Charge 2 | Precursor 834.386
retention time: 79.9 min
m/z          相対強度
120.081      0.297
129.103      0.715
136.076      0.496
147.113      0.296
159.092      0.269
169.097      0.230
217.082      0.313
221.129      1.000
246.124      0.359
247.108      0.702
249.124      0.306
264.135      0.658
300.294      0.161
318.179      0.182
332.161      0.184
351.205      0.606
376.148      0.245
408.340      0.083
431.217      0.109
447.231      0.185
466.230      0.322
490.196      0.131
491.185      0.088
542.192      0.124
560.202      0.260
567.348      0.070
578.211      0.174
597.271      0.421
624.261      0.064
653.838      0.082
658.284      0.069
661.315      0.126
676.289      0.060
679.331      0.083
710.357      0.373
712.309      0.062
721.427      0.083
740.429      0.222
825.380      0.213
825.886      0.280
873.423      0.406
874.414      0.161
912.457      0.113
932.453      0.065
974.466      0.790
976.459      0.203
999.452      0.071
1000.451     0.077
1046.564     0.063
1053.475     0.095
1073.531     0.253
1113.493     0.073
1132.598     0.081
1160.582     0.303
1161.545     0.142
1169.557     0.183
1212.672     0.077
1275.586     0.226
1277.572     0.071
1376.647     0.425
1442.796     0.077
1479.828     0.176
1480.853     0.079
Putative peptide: QYTDSVTYLMDGFK (0.99)
Modifications: none; Theoretical neutral mass: 1666.7549 Da; Matched intensity: 55%; Bonds covered: 11 of 13; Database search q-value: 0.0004
Peak annotations: 120.081 imm. F | 129.103 y1-H2O | 136.076 imm. Y | 147.113 y1 | 217.082 TD internal | 264.135 a2 | 351.205 y3 | 376.148 b3-NH3 | 466.230 y4 | 490.196 b4-H2O | 491.185 b4-NH3 | 578.211 b5-NH3 | 597.271 y5 | 676.289 b6-H2O | 710.357 y6 | 825.380 parent-H2O²⁺ | 825.886 parent-NH3²⁺ | 873.423 y7 | 974.466 y8 | 1053.475 b9-H2O | 1073.531 y9 | 1160.582 y10 | 1275.586 y11 | 1376.647 y12

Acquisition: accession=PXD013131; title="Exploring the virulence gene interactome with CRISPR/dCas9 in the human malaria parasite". The sample under study is from Plasmodium falciparum 3D7. The study identifies proteins associated with var virulence gene regulatory elements in Plasmodium falciparum by targeting a tagged, catalytically inactive Cas9 to var promoters or introns, cross-linking, and immunoprecipitating chromatin for label-free proteomics. A non-targeted dCas9 strain served as background control, with replicate immunoprecipitations per strain. Experimental condition: strain: 3D7. The digesting enzyme was trypsin. Spectra were acquired by HCD fragmentation; the instrument was Q Exactive HF-X.